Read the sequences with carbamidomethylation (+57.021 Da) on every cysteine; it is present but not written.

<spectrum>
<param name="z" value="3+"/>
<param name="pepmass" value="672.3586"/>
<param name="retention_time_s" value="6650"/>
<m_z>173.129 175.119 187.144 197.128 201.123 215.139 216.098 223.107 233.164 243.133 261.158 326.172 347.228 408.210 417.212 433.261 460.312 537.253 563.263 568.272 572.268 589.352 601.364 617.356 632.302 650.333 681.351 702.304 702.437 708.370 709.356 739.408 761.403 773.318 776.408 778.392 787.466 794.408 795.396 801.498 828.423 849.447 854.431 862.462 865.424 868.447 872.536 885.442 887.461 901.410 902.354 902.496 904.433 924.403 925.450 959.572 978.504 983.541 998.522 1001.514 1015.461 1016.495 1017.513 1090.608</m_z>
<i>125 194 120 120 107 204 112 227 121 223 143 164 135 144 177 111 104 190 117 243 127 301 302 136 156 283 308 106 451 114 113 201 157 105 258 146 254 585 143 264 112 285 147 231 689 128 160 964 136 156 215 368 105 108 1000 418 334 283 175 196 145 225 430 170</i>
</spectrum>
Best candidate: KGQHLTEMMSAVLELTVK (confidence 99%)
Mods: none
Molecular formula: C87H151N23O27S2
Calculated mass: 2014.0591 Da
Precursor mass error: -2.6 ppm
Bonds covered: 10 of 17
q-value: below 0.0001
Source protein: Dynein regulatory complex protein 1/2 N-terminal domain-containing protein (g.22132, A0A1B6H2H7)
Precursor neutral mass: 2014.054 Da
Order not shown by the fragments: K1-E7, V17-K18
Marked peaks:
m/z 347.228: y3
m/z 460.312: y4
m/z 589.352: y5
m/z 702.437: y6
m/z 801.498: y7
m/z 872.536: y8
m/z 959.572: y9
m/z 1090.608: y10
m/z 794.408: b7
m/z 925.450: b8
m/z 572.268: b10^2
m/z 778.392: b14^2
m/z 885.442: b16^2
m/z 776.408: b7-H2O
m/z 563.263: b10-H2O^2
Probable second peptide in the scan: FQQEVYELLSQIESSSK/3 at m/z 672.34, with y4 408.210, b5 632.302, y6 650.333, y8 865.424, b7 924.403, y9 978.504

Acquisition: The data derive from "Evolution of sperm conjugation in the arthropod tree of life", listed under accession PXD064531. The sample: organism: Cuerna striata; material: spermatostyles (pooled from several males); extract: SDS-PAGE gel slice, in-gel tryptic digest; fraction: gel slice 2. Digestion enzyme: trypsin. MS used: Orbitrap Fusion Lumos.